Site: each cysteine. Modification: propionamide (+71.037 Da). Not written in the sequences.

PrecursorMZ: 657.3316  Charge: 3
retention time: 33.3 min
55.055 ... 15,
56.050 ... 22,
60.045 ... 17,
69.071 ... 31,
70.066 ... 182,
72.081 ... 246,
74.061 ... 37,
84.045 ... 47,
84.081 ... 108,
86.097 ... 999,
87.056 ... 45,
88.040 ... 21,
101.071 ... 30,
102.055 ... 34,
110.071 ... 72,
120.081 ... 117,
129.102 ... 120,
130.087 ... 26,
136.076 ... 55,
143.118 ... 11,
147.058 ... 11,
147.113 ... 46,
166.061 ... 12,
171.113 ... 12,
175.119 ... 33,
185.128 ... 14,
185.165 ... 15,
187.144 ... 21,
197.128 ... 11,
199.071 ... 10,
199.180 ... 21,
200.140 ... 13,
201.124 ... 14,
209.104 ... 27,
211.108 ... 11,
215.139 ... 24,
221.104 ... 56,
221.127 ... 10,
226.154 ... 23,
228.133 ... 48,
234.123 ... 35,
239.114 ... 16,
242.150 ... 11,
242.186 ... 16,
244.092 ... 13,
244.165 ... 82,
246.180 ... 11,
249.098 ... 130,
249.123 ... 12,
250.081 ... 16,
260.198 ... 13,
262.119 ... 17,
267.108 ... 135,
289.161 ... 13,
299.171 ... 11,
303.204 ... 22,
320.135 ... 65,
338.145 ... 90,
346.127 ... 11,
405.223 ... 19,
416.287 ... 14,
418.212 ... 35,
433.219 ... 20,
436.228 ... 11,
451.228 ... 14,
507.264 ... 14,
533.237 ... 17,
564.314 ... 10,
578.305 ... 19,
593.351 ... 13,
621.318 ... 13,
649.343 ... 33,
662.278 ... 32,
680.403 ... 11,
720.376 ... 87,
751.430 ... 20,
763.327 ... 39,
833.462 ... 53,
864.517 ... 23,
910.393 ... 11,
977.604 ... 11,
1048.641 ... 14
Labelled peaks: imm(P) = 70.066; imm(V) = 72.081; y1^2 = 74.061; imm(E-H2O) = 84.045; imm(K-NH3) = 84.081; imm(L/I) = 86.097; imm(N) = 87.056; imm(D) = 88.040; imm(Q) = 101.071; imm(E) = 102.055; imm(H) = 110.071; imm(F) = 120.081; y1-H2O = 129.102; y1-NH3 = 130.087; y1 = 147.113; AL internal = 185.128; a2 = 200.140; AH internal = 209.104; b2-NH3 = 211.108; FT-CO internal = 221.127; y2-H2O = 226.154; b2 = 228.133; NF-CO internal = 234.123; y2 = 244.165; FT internal = 249.123; NF internal = 262.119; b3 = 299.171; y3 = 418.212; b4 = 436.228; b5 = 507.264; y4 = 533.237; b6 = 578.305; b7 = 649.343; y5 = 662.278; b8 = 720.376; y6 = 763.327; b9 = 833.462; y7 = 910.393
Best hit: VQAHAAAALINFTEDCPK (confidence 99%)
Elemental formula: C86H136N24O27S; Calculated mass: 1968.9727 Da; Intensity explained: 71%; Backbone bonds with an ion: 15 of 17; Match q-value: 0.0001; Protein match: Importin-5 (IPO5, O00410); Position in protein: 458-475; Taxon: Homo sapiens; Precursor neutral mass: 1968.973 Da
Probably co-isolated: EHALLAYTLGVK/2 at m/z 657.87, with y2 = 246.180; b2 = 267.108; y3 = 303.204; b3 = 338.145; y4 = 416.287; b4 = 451.228; b5 = 564.314; y7 = 751.430; y8 = 864.517; y9 = 977.604; y10 = 1048.641

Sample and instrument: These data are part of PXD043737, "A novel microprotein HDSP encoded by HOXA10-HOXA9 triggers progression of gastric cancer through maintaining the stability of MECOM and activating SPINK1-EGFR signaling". The material is from Homo sapiens. Digestion enzyme: trypsin. Acquisition details: instrument Q Exactive HF, fragmentation HCD.